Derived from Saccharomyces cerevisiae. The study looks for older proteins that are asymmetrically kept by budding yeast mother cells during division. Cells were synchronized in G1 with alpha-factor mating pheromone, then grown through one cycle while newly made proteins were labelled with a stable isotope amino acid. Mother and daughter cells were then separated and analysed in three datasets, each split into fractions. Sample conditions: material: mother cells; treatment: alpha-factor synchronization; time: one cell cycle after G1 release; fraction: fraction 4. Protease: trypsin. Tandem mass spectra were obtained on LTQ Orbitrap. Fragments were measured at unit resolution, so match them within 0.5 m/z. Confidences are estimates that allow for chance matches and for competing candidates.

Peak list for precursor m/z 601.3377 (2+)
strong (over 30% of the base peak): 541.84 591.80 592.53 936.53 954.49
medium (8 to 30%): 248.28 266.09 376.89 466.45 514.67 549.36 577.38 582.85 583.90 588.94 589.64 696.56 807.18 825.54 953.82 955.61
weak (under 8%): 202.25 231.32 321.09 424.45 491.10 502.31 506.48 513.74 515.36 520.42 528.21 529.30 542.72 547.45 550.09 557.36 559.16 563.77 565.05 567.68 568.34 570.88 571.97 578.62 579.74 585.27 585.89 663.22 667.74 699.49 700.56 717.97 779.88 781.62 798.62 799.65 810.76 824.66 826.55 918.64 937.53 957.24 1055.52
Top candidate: LK[Label:13C(6)]EETEAELK[Label:13C(6)] (confidence 99%)
Chemical formula: C39[13C]12H88N12O20 | Calculated mass: 1200.6640 Da | Error: -2.7 ppm | Matched intensity: 47% | Cleavages seen: 5 of 9 | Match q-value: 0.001 | Protein match: 25S rRNA (adenine(645)-N(1))-methyltransferase (RRP8, P38961) | Observed mass: 1200.661 Da | Order not fixed by the main ion series: L1-K2, T5-E6, A7-E8, L9-K10
Fragment ions:
- 231.32: b2-NH3
- 248.28: b2
- 266.09: y2
- 466.45: y4
- 506.48: b4
- 577.38: y5-H2O
- 592.53: parent-H2O²⁺
- 696.56: y6
- 825.54: y7
- 826.55: y7 iso1
- 918.64: b8-H2O
- 936.53: b8
- 954.49: y8
- 955.61: y8 iso1